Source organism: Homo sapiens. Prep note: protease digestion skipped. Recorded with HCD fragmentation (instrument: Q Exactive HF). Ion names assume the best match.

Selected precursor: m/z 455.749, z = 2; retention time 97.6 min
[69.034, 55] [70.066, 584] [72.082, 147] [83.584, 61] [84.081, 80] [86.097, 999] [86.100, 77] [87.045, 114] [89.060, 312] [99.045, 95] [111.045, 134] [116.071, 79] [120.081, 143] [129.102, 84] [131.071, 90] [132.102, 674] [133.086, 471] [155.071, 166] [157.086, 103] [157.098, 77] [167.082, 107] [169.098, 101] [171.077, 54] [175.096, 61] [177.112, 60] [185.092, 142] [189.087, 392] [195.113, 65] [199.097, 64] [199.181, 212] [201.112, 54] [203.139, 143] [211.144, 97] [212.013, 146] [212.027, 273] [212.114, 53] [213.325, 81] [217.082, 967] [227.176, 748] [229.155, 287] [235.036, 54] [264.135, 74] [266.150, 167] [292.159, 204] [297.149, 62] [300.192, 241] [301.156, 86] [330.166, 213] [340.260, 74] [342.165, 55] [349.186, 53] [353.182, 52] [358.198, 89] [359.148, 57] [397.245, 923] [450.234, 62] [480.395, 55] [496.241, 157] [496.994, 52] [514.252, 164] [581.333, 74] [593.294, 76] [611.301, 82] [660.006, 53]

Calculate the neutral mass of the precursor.
M = (m/z − 1.00728) × 2 = 909.483 Da.

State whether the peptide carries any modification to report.
No, none to report.

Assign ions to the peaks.
P immonium at 70.066; L/I immonium at 86.097; y1 at 132.102; internal PS-CO at 157.098; internal PS-H2O at 167.082; internal PA at 169.098; internal PS at 185.092; a2 at 189.087; internal PP at 195.113; y2 at 203.139; internal LP at 211.144; b2 at 217.082; internal PPA at 266.150; y3 at 300.192; b3 at 330.166; internal SPPA at 353.182; y4 at 397.245; internal PSPPA at 450.234; b5-H2O at 496.241; b5 at 514.252; y6 at 581.333; b6-H2O at 593.294; b6 at 611.301

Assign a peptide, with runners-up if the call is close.
1) SELPSPPAL (prob. 0.98)

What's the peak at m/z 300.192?
The annotation at m/z 300.192 is y3, which stands for the last 3 residues (PAL), charge 1+.